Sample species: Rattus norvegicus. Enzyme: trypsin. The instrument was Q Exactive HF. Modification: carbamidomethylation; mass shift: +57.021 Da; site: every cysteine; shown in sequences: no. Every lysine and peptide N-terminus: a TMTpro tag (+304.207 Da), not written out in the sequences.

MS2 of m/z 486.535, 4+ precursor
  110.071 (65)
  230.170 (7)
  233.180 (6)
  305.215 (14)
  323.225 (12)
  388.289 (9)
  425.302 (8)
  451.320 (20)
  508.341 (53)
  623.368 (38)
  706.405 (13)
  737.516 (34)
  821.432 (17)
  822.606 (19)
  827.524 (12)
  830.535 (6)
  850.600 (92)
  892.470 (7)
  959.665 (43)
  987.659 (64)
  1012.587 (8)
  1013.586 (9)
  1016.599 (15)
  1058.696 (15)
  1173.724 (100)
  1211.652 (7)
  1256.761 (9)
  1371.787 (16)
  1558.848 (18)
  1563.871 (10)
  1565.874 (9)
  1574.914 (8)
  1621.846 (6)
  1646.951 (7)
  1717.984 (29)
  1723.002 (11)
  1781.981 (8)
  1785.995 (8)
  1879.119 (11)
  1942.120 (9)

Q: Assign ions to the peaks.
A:
y1: 451.320
y2: 508.341
y3: 623.368
b1: 737.516
b2: 850.600
b3: 987.659
b4: 1058.696
b5: 1173.724
y4-CH4SO: 706.405
y5-CH4SO: 821.432
y6-CH4SO: 892.470
b6-CH4SO: 1256.761
b7-CH4SO: 1371.787
a2: 822.606
a3: 959.665
H immonium: 110.071
cleaved tag: 305.215

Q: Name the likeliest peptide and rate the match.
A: KIHADM(ox)DGK
Reliability: 99%

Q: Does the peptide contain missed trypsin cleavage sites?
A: Number missed: 1, directly after K1.

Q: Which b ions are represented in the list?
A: b1, b2, b3, b4 and b5.

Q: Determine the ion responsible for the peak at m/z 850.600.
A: You are looking at b2 at m/z 850.600, which corresponds to the first 2 residues (KI), charge 1+.

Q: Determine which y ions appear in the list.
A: y1, y2 and y3.